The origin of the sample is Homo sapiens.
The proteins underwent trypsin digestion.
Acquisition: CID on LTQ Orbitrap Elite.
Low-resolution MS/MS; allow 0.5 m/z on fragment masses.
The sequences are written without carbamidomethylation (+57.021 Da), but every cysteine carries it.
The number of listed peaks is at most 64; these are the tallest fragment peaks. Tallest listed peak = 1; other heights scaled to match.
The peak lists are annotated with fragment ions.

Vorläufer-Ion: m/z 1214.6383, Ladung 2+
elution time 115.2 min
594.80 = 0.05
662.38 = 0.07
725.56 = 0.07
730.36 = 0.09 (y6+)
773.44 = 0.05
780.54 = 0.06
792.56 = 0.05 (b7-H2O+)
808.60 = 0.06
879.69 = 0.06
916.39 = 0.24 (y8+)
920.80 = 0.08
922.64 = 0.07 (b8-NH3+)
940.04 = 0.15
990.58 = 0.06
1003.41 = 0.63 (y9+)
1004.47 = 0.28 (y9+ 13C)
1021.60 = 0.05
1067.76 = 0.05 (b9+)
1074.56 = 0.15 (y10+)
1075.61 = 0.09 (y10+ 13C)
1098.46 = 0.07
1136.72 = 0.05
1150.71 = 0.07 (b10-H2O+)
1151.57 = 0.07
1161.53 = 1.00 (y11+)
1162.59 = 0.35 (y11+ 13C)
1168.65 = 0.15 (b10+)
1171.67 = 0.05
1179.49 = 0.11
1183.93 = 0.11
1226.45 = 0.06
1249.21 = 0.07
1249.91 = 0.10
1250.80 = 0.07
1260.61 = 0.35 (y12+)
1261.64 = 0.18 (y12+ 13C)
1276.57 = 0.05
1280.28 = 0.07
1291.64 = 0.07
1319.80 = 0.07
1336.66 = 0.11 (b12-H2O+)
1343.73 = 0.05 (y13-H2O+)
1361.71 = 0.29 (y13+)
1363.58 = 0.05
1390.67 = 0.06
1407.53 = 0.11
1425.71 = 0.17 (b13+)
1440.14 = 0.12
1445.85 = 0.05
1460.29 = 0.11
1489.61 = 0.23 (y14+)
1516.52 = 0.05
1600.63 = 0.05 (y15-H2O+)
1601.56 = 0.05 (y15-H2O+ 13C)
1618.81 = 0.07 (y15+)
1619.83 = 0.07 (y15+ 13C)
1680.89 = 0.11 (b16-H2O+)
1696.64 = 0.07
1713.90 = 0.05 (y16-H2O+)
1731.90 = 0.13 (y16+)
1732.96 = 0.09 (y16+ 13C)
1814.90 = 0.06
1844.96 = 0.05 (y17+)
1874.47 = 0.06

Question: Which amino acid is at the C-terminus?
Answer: Arginine (R)

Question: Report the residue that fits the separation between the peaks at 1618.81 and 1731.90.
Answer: Taking the difference yields 113.09, in agreement with leucine or isoleucine (L/I), residue mass 113.08.

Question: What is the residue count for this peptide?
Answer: Its length is 22 residues.

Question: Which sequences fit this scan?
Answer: LTIQQLLEQTVSASDADQQALR
Chance of being right: 0.99

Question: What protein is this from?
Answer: Inter-alpha-trypsin inhibitor heavy chain H4 (ITIH4, Q14624), residues 551 to 572.